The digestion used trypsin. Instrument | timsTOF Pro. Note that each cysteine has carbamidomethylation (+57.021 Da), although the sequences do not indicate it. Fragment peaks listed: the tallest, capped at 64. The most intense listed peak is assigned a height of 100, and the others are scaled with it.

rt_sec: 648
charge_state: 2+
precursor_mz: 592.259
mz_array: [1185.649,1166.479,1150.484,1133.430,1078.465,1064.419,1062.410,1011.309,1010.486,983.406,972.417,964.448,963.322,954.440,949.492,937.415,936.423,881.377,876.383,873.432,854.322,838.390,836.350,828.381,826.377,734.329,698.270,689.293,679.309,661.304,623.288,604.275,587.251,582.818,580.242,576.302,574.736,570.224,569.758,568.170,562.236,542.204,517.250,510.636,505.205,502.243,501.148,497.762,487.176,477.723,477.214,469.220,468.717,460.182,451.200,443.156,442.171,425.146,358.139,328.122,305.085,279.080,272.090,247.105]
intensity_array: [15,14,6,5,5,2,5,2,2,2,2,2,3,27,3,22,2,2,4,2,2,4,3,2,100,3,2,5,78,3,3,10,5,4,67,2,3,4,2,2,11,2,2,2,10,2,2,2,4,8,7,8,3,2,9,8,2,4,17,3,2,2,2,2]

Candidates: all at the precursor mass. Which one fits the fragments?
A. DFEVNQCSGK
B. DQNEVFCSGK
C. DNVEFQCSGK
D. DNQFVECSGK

Answer: D (DNQFVECSGK). Match counts for b and y ions: 1 for A, 4 for B, 3 for C and 9 for D.

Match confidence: 99%
What each peak is:
- y4, 451.200
- y5, 580.242
- y6, 679.309
- y7, 826.377
- y8, 954.440
- y8^2, 477.723
- b3, 358.139
- b4, 505.205
- b5, 604.275
- y5-18, 562.236
- y6-18, 661.304
- y8-18, 936.423
- y8-17, 937.415
- y8-18^2, 468.717
- b5-17, 587.251
- a4, 477.214